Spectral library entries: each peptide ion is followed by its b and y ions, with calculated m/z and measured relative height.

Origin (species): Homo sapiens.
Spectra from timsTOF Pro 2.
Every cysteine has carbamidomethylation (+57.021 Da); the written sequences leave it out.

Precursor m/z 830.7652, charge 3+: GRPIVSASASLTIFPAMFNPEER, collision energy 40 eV
304.162 <305> = y2
420.240 <290> = b9 2+
461.708 <320> = y7 2+
463.756 <534> = b10 2+
520.298 <168> = b11 2+
523.335 <435> = b5
530.257 <366> = y4
545.753 <343> = y9 2+
570.822 <359> = b12 2+
610.367 <183> = b6
619.287 <739> = y10 2+
627.364 <99> = b13 2+
644.300 <282> = y5
681.404 <76> = b7
700.898 <214> = b14 2+
768.436 <84> = b8
791.368 <183> = y6
839.473 <549> = b9
922.409 <84> = y7
926.505 <76> = b10
993.446 <175> = y8
1039.589 <175> = b11
1090.499 <999> = y9
1140.637 <92> = b12
1237.567 <480> = y10
1253.721 <374> = b13
1350.651 <99> = y11
1400.790 <206> = b14

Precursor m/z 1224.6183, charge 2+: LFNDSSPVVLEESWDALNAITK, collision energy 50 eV
361.245 <379> = y3
490.230 <166> = b4
546.325 <212> = y5
577.262 <333> = b5
664.294 <545> = b6
730.446 <999> = y7
959.483 <348> = b9
1118.584 <333> = y10
1330.652 <166> = b12
1376.669 <379> = y12
1489.753 <363> = y13

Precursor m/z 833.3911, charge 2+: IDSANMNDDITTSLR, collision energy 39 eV
316.150 <999> = b3
375.235 <143> = y3
476.283 <350> = y4
501.230 <298> = b5
577.330 <649> = y5
632.271 <324> = b6
690.414 <143> = y6
805.441 <765> = y7
920.468 <311> = y8
1034.511 <260> = y9
1165.552 <143> = y10
1279.595 <130> = y11
1291.547 <454> = b12
1552.691 <519> = y14

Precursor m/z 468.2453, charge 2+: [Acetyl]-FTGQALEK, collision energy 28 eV
276.155 <999> = y2
291.134 <943> = b2
389.239 <725> = y3
460.277 <394> = y4
476.214 <204> = b4
588.335 <77> = y5

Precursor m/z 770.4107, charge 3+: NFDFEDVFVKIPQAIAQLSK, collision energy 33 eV
262.119 <302> = b2
347.229 <204> = y3
377.146 <453> = b3
475.287 <309> = y4
478.282 <999> = y9 2+
524.214 <256> = b4
534.824 <276> = y10 2+
546.325 <145> = y5
598.872 <500> = y11 2+
648.406 <210> = y12 2+
653.257 <66> = b5
659.409 <237> = y6
721.940 <243> = y13 2+
730.446 <322> = y7
768.284 <184> = b6
771.474 <302> = y14 2+
828.988 <421> = y15 2+
858.504 <145> = y8
867.352 <72> = b7
893.509 <66> = y16 2+
955.557 <631> = y9
967.043 <309> = y17 2+
1014.420 <237> = b8
1024.557 <802> = y18 2+
1068.641 <66> = y10
1098.091 <66> = y19 2+
1113.489 <158> = b9
1196.736 <66> = y11
1241.584 <66> = b10
1354.668 <145> = b11

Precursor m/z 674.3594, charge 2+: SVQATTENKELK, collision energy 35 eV
260.197 <999> = y2
315.166 <662> = b3
386.203 <487> = b4
487.251 <637> = b5
517.334 <774> = y4
631.377 <999> = y5
760.420 <150> = y6
861.468 <425> = y7
962.515 <450> = y8
1033.552 <275> = y9
1088.522 <137> = b10
1161.611 <137> = y10
1201.606 <575> = b11

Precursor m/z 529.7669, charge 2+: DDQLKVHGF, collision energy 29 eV
231.061 <419> = b2
359.120 <999> = b3
360.167 <669> = y3
459.235 <624> = y4
472.204 <116> = b4
587.330 <830> = y5
600.299 <98> = b5
699.367 <437> = b6
700.414 <518> = y6
828.473 <348> = y7
836.426 <419> = b7

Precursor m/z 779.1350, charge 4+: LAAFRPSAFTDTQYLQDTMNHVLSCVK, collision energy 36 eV
406.212 <720> = y3
478.753 <705> = y8 2+
481.266 <881> = b9 2+
493.244 <543> = y4
531.790 <558> = b10 2+
559.335 <764> = b5
589.304 <911> = b11 2+
594.797 <999> = y10 2+
606.328 <455> = y5
639.828 <999> = b12 2+
652.310 <441> = y11 2+
703.857 <970> = b13 2+
705.396 <353> = y6
716.340 <411> = y12 2+
772.882 <147> = y13 2+
814.457 <632> = b8
854.413 <147> = y14 2+
918.443 <147> = y15 2+
961.525 <323> = b9
1087.539 <382> = y9
1136.539 <309> = b20 2+
1150.538 <294> = y19 2+
1177.600 <382> = b11
1188.586 <162> = y10
1303.613 <162> = y11
1406.706 <147> = b13

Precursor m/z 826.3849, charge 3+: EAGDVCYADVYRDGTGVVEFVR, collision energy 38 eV
373.135 <974> = b4
421.256 <541> = y3
472.204 <375> = b5
550.298 <208> = y4
617.831 <408> = y11 2+
649.367 <483> = y5
699.362 <458> = y12 2+
748.435 <92> = y6
748.896 <999> = y13 2+
795.298 <92> = b7
805.457 <375> = y7
806.410 <575> = y14 2+
836.849 <383> = b15 2+
841.928 <208> = y15 2+
866.335 <266> = b8
906.504 <100> = y8
923.460 <450> = y16 2+
963.526 <483> = y9
981.362 <341> = b9
1003.475 <575> = y17 2+
1053.010 <500> = y18 2+
1110.523 <216> = y19 2+
1139.034 <508> = y20 2+
1174.552 <241> = y21 2+